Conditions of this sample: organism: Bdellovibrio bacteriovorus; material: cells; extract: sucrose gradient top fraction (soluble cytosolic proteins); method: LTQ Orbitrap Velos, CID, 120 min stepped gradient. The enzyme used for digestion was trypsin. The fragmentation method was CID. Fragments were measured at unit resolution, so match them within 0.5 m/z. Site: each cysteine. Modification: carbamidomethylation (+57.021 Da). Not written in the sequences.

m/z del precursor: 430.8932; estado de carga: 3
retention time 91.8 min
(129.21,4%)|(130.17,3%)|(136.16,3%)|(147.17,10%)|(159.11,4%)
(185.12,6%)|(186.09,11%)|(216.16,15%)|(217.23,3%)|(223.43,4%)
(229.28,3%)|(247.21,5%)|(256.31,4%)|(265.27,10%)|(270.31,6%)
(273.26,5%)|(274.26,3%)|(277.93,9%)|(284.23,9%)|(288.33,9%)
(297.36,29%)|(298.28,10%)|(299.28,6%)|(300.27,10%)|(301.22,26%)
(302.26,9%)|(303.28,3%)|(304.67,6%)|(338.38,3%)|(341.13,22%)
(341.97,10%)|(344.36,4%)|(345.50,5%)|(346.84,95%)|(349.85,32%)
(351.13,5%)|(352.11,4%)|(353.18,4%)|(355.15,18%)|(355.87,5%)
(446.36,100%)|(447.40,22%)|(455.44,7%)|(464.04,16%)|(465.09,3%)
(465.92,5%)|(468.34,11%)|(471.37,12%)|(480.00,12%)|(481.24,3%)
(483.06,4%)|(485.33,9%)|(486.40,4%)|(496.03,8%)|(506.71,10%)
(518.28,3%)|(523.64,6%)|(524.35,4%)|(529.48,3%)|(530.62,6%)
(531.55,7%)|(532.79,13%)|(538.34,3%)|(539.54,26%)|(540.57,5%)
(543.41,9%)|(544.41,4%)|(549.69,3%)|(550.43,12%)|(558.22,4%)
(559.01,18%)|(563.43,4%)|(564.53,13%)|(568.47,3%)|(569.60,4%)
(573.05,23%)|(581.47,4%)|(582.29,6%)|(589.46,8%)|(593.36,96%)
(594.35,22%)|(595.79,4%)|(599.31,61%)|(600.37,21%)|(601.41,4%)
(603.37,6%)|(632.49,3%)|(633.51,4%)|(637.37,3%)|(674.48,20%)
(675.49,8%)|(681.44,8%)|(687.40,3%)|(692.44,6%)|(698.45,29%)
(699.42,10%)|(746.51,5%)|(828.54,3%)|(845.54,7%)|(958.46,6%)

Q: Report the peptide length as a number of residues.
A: A total of 10 residues.

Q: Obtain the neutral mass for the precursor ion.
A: Mass (neutral) 1289.658 Da, computed as (m/z − 1.00728) × 3.

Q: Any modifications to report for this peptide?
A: Yes. Mods: oxidation on M7.

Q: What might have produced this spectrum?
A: YHIANVM(+15.99)LWK
Match probability: 85%
Could also be: YHIANVM(+15.99)IWK, 10%
The sequence fits with Ile and with Leu.

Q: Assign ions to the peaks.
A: {"147.17": "y1", "446.36": "y3", "593.36": "y4", "297.36": "y4^2", "692.44": "y5", "346.84": "y5^2", "496.03": "y8^2", "564.53": "y9^2", "301.22": "b2", "485.33": "b4", "599.31": "b5", "300.27": "b5^2", "698.45": "b6", "349.85": "b6^2", "845.54": "b7", "958.46": "b8", "480.00": "b8^2", "573.05": "b9^2", "129.21": "y1-H2O", "159.11": "Imm-W", "447.40": "y3 13C", "486.40": "b4 13C", "594.35": "y4 13C", "600.37": "b5 13C", "699.42": "b6 13C"}

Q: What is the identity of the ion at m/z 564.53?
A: m/z 564.53: y9^2, the last 9 residues (HIANVMLWK), charge 2+.